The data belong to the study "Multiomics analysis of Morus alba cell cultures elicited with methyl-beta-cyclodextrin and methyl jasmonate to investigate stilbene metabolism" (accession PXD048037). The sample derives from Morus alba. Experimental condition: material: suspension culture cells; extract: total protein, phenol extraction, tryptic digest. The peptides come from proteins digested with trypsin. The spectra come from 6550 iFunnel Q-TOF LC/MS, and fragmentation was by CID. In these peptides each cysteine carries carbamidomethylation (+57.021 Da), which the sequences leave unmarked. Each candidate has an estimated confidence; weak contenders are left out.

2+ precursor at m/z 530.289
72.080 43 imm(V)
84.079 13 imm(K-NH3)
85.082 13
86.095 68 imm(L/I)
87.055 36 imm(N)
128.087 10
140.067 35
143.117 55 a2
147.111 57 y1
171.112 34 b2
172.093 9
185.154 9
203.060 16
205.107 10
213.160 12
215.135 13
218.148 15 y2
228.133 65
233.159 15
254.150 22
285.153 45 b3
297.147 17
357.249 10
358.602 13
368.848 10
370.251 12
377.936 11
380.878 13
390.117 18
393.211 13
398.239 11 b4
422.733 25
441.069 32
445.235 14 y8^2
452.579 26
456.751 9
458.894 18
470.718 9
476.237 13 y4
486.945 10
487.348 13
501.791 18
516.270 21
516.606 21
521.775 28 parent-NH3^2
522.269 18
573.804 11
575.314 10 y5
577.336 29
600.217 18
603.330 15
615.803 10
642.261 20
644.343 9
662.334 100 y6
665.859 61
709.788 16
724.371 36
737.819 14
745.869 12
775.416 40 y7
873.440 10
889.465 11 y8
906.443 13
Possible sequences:
1. GLNISVEEAK | near certain
Molecular formula: C45H78N12O17; Calculated monoisotopic mass: 1058.5608 Da; Share of listed intensity explained: 41%; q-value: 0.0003; Protein match: MORF/ORRM1/DAG-like MORF domain-containing protein (L484_003751, W9ST80); Residues: 128-137; Neutral mass: 1058.563 Da